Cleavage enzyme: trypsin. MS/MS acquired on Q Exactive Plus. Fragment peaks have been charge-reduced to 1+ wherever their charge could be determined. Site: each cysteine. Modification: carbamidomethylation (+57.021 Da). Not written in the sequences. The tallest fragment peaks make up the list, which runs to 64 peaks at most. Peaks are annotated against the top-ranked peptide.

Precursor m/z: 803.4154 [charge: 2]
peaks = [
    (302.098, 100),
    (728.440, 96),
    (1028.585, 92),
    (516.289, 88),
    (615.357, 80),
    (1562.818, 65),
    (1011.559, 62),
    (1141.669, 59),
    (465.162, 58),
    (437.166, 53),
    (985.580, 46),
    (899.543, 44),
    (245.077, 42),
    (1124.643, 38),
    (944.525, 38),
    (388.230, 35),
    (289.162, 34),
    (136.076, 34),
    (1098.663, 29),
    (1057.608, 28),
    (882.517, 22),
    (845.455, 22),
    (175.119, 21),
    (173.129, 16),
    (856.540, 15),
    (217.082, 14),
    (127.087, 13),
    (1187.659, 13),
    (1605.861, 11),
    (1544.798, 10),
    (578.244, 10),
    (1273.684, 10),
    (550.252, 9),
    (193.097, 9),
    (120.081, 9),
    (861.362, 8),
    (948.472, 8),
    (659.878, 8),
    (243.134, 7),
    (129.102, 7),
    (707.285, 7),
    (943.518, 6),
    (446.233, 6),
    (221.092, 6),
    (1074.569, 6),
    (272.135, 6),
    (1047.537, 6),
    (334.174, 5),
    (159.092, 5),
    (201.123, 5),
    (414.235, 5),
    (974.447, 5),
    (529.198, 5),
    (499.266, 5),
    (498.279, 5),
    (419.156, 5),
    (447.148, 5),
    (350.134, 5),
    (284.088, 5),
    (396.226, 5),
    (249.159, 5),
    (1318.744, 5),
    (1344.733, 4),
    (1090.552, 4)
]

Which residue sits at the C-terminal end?
Arginine [R].

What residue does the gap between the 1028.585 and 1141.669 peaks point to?
The gap equals 113.084 and corresponds to leucine or isoleucine (L/I), which has a residue mass of 113.084.

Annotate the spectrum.
175.119 y1 +R; 289.162 y2 +N; 388.230 y3 +V; 516.289 y4 +Q; 615.357 y5 +V; 728.440 y6 +L; 899.543 y7 +K[Carbamyl]; 1028.585 y8 +E; 1141.669 y9 +I; 245.077 b2 +DE; 302.098 b3 +G; 465.162 b4 +Y; 578.244 b5 +I; 707.285 b6 +E; 272.135 y2-NH3; 498.279 y4-H2O; 499.266 y4-NH3; 882.517 y7-NH3; 1011.559 y8-NH3; 1124.643 y9-NH3; 1344.733 y11-NH3; 284.088 b3-H2O; 447.148 b4-H2O; 861.362 b7-NH3; 974.447 b8-NH3; 217.082 a2; 437.166 a4; 550.252 a5; 193.097 internal GY-CO; 221.092 internal GY; 243.134 internal IE; 334.174 internal GYI; 350.134 internal EGY; 396.226 internal IEK[Carbamyl]-H2O; 414.235 internal IEK[Carbamyl]; 136.076 immonium Y

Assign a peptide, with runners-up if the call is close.
DEGYIEK[Carbamyl]LVQVNR
Confidence: 90%

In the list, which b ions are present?
b2, b3, b4, b5 and b6.

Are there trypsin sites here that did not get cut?
Zero.

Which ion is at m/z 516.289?
m/z 516.289 represents y4, namely the last 4 residues (QVNR), charge 1+.